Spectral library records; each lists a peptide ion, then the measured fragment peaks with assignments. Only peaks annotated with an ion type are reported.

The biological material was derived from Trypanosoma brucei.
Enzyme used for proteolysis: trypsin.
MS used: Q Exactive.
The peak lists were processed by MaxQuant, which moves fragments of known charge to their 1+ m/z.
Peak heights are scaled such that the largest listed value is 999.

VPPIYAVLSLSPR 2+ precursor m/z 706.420
136.0758 167 Y immonium
169.1335 208 a2
175.1196 42 y1
183.1493 100 internal-PI-CO
195.1132 17 internal-PP
197.1281 130 b2
211.1444 97 internal-PI
359.2047 31 y3
471.2594 18 internal-PPIY
542.2983 22 y5-NH3
559.3204 30 y5
608.3589 20 y11²⁺
672.3981 81 y6
771.4673 30 y7
842.5033 76 y8
1005.5792 214 y9
1118.6525 40 y10
1215.7085 719 y11
1312.7623 999 y12
Estimated confidence: 99%

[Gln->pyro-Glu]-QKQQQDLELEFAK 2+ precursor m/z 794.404
101.0716 117 Q immonium
102.0554 112 E immonium
120.0815 531 F immonium
129.1025 999 y1-H2O
130.0864 122 y1-NH3
147.1129 509 y1
201.1238 59 y2-NH3
218.1497 355 y2
222.1227 231 b2-H2O
240.1341 235 b2
257.1270 82 internal-QQ
350.1823 66 b3-H2O
351.1667 52 b3-NH3
365.2191 455 y3
368.1941 201 b3
476.2536 58 y4-H2O
479.2256 55 b4-NH3
607.3457 192 y5
665.8309 61 y11-H2O²⁺
736.3894 62 y6
849.4724 151 y7
981.4602 87 b8
1092.5521 90 y9
1203.5898 230 y10-NH3
Estimated confidence: 99%

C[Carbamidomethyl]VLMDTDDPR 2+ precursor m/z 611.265
104.0535 40 M immonium
112.0875 11 R-NH3 immonium
133.0433 51 a1
175.1194 105 y1
213.0878 18 internal-DP
232.1117 511 a2
254.1615 13 y2-H2O
255.1455 31 y2-NH3
260.1065 280 b2
272.1720 999 y2
373.1911 118 b3
387.1969 11 y3
603.2737 45 y5
718.3015 73 y6
849.3413 116 y7
962.4247 207 y8
Estimated confidence: 99%

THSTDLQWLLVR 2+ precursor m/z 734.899
101.0718 56 Q immonium
110.0719 238 H immonium
159.0920 123 W immonium
175.1196 243 y1
211.1191 86 a2
221.1047 54 b2-H2O
225.0986 55 internal-HS
239.1143 815 b2
242.1509 39 internal-LQ
308.1355 74 b3-H2O
326.1463 130 b3
387.2716 51 y3
542.2208 64 b5
675.3725 59 y11-H2O²⁺
686.4423 71 y5
725.8955 111 p-H2O²⁺
814.5020 65 y6
927.5829 200 y7
1042.6045 123 y8
1143.6569 310 y9
1212.6761 123 y10-H2O
1230.6868 999 y10
1367.7484 168 y11
Estimated confidence: 99%

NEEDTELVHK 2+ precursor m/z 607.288
102.0556 493 E immonium
110.0719 736 H immonium
129.1027 999 y1-H2O
130.0865 307 y1-NH3
147.1129 669 y1
216.0982 581 a2
226.0819 299 b2-H2O
244.0927 418 b2
266.1619 266 y2-H2O
284.1725 552 y2
383.2400 174 y3
496.3239 76 y4
726.4090 183 y6
841.4378 277 y7
842.4415 287 y7 isotope
952.4642 168 y8-H2O
970.4865 631 y8
1081.5219 114 y9-H2O
Estimated confidence: 99%

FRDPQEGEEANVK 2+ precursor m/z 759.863
129.1026 61 y1-H2O
130.0865 29 y1-NH3
147.1132 78 y1
246.1828 23 y2
419.2047 63 b3
431.2614 14 y4
580.2554 22 b10²⁺
746.3717 23 y7
959.4216 23 b8
1088.4681 45 b9
1100.5172 34 y10
1159.4998 43 b10
1273.5490 53 b11
1518.7170 999 p
Estimated confidence: 99%